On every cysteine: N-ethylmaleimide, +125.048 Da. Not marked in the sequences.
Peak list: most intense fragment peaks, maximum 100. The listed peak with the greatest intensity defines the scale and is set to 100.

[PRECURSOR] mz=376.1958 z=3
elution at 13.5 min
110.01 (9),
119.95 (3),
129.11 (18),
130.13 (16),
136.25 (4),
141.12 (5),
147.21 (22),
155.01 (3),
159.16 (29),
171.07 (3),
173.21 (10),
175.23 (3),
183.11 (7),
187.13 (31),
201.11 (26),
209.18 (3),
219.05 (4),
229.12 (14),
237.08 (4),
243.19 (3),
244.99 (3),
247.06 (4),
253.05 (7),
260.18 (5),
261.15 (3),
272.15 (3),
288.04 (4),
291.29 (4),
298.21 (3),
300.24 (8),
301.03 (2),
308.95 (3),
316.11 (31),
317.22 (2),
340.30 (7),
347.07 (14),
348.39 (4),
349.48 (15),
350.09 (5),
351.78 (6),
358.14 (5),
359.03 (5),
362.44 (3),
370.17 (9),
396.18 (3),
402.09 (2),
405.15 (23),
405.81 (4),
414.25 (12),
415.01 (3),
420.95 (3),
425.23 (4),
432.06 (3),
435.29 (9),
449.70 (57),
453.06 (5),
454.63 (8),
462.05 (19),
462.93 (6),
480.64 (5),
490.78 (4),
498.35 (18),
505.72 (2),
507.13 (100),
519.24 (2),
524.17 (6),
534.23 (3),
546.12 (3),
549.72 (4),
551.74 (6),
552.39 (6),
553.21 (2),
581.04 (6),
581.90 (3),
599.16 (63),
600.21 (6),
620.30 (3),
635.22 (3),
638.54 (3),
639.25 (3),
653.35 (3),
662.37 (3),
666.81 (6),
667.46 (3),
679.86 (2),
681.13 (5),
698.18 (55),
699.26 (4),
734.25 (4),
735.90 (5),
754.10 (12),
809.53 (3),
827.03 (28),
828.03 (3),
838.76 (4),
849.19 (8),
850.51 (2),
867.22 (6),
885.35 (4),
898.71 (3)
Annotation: 147.21 = y1 +K, 260.18 = y2 +L, 347.07 = y3 +S, 462.05 = y4 +D, 599.16 = y5 +H, 698.18 = y6 +V, 349.48 = y6++, 414.25 = y7++ +E, 449.70 = y8++ +A, 507.13 = y9++ +D, 229.12 = b2 +ID, 867.22 = b8, 129.11 = y1-H2O, 405.15 = y7-H2O++, 498.35 = y9-H2O++, 201.11 = a2, 300.24 = y5++ or y8+++, 370.17 = precursor-H2O+++, 110.01 = immonium H, 462.93 = y4 M+1, 600.21 = y5 M+1, 699.26 = y6 M+1
Suggested sequence: IDAEVHDSLK
Probability: 0.99
Also possible: nothing close
Modifications: none | Elemental formula: C48H79N13O18 | Theoretical neutral mass: 1125.5666 Da | Precursor mass error: -0.9 ppm | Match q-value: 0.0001 | Observed mass: 1125.566 Da | Order taken from the database: none

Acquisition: The peptides result from digestion with trypsin. Mass spectrometer: Orbitrap Fusion Lumos. Fragmentation method: HCD. MS2 resolution: low (0.5 m/z tolerance).